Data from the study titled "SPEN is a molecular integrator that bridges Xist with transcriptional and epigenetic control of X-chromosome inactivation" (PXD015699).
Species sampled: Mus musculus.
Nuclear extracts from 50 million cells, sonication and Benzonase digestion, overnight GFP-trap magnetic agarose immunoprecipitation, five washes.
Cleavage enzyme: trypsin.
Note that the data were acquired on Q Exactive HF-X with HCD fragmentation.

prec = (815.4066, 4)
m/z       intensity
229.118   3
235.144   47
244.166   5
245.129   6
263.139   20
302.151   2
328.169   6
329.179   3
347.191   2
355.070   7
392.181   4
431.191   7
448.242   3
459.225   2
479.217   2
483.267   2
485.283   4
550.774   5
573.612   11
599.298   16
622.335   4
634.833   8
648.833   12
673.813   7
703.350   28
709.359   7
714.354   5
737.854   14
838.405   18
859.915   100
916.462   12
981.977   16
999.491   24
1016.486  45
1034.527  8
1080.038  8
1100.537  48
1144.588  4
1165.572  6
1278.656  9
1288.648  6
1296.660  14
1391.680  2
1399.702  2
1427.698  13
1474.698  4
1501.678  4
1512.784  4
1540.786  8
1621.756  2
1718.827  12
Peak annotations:
- internal-VE, 229.12
- a2, 235.14
- b2-H2O, 245.13
- b2, 263.14
- internal-PFG, 302.15
- internal-PVM, 328.17
- y3-H2O, 329.18
- y3, 347.19
- b3, 392.18
- internal-PFGE, 431.19
- y4, 448.24
- b4, 479.22
- b10^2+, 550.77
- y17^3+, 573.61
- b11^2+, 599.30
- internal-PRVPGD, 622.34
- b12^2+, 648.83
- b13^2+, 714.35
- y15^2+, 737.85
- y17^2+, 859.92
- y18^2+, 916.46
- y19^2+, 981.98
- y29^3+, 999.49
- y10, 1016.49
- y21^2+, 1080.04
- b10, 1100.54
- y11, 1144.59
- b12-H2O, 1278.66
- y13, 1288.65
- b12, 1296.66
- a13, 1399.70
- b13, 1427.70
- y15, 1474.70
- a14, 1512.78
- b14, 1540.79
- y16, 1621.76
- y17, 1718.83
Sequence: YVESPRVPGDPVMIPFGEGSKPSEPSATEAK, probability 99%
PTMs: none; Elemental formula: C144H224N36O48S; Precursor mass error: +1.8 ppm; Explained intensity: 82%; Bonds covered: 15 of 30; Protein match: Protein TANC1 (Tanc1, Q0VGY8); Taxon: Mus musculus; Residues whose order the peaks leave open: Y1-V2, P5-D10, G17-E18, G19-S20, P22-A27, E29-K31